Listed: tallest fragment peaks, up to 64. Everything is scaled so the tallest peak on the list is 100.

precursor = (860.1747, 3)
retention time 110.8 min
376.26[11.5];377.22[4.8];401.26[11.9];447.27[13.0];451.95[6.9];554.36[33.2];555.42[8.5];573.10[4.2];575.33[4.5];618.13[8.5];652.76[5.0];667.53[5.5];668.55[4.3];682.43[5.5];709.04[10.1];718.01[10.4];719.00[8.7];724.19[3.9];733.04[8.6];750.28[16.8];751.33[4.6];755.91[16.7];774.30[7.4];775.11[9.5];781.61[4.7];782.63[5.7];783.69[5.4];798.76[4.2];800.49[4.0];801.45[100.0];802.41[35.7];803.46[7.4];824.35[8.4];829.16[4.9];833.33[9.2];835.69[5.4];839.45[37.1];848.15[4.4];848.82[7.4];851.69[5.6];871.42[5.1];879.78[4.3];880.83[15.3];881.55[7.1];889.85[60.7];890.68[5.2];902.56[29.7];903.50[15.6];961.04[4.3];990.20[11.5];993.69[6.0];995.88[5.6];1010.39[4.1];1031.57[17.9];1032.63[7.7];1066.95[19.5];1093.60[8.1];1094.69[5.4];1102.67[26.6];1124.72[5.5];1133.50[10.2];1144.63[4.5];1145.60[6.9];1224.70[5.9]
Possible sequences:
#1 SLLPVK[+229.1629]PVEIEIETPEQAK[+229.1629], probability 0.90
Molecular formula: C112[13C]8H202N24[15N]2O35; Monoisotopic mass: 2577.5035 Da; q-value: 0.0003; Source protein: DNA repair protein complementing XP-C cells (XPC, Q01831); Taxon: Homo sapiens; Stretches of unproven order: S1-L3, P4-E11, P15-E16
Peaks accounted for: y1 = 376.26 | y5 2+ = 401.26 | y2 = 447.27 | y3 = 575.33 | b11-H2O 2+ = 709.04 | b11 2+ = 718.01 | y16 3+ = 755.91 | y5 = 801.45 | y5 isotope = 802.41 | b13 2+ = 839.45 | b14 2+ = 889.85 | y6 = 902.56 | y6 isotope = 903.50 | y7 = 1031.57 | y7 isotope = 1032.63 | b17 2+ = 1066.95 | b18-NH3 2+ or b18-H2O 2+ = 1093.60 | y16 2+ = 1133.50 | y8 = 1144.63

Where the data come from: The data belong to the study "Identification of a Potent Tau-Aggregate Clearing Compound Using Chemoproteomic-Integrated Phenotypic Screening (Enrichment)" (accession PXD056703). Sample: Homo sapiens. Recorded for this sample: strain: SH-SY5Y; material: cell lysate; extract: streptavidin enrichment of probe-labelled proteins. Digestion enzyme: trypsin. Precursors were fragmented using CID; instrument: Orbitrap Fusion Lumos. Expect fragment mass errors of up to 0.5 m/z.